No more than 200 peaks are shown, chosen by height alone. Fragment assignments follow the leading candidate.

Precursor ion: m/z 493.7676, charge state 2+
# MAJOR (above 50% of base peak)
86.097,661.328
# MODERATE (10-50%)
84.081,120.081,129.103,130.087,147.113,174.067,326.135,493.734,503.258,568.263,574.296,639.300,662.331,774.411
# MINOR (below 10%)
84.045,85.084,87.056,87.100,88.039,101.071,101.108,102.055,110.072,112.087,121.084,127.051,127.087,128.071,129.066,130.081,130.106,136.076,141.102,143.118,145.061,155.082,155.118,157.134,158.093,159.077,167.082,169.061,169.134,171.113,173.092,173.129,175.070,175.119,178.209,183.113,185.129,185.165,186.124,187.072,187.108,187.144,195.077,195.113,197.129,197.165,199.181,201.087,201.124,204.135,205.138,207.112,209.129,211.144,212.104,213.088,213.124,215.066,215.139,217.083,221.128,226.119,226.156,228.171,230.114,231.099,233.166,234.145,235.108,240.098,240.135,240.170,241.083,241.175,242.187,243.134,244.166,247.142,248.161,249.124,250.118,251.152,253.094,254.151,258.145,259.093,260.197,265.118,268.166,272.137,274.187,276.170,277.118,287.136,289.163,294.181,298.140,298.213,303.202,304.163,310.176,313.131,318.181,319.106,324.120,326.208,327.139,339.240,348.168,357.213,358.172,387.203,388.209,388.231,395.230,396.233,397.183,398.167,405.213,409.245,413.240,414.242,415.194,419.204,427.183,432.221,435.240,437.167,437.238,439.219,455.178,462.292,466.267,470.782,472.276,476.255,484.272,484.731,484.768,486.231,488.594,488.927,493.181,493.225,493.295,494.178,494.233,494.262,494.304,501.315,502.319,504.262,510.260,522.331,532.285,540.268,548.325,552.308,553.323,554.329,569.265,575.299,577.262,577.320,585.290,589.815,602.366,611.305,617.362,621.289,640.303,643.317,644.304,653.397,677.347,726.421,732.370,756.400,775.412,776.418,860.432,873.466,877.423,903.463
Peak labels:
147.113  y1
294.181  y2
661.328  y5
774.411  y6
213.124  b2
326.208  b3
129.103  y1-H2O
130.087  y1-NH3
276.170  y2-H2O
249.124  y4-NH3++
644.304  y5-NH3
195.113  b2-H2O
185.129  a2
298.213  a3
143.118  internal GI-CO
171.113  internal GI
318.181  internal GIF
84.081  imm K-NH3
86.097  imm L/I
101.108  imm K
120.081  imm F
136.076  imm Y
85.084  imm K-NH3 isotope
87.100  imm L/I isotope
121.084  imm F isotope
130.106  y1-H2O isotope
662.331  y5 isotope
775.412  y6 isotope
776.418  y6 2nd isotope
Putative peptide: (+42.01)-LGIFYGFK (strong)
PTMs: acetylation on the N-terminus
Formula: C51H71N9O11
Theoretical neutral mass: 985.5273 Da
Explained intensity: 47%

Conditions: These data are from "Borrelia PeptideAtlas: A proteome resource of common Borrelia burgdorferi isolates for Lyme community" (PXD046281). Sample source (organism): Borreliella burgdorferi. Experimental condition: run type: fraction series; strain: B31-5A4; extract: total proteome, high pH reversed-phase fractionation; fraction: fraction 11.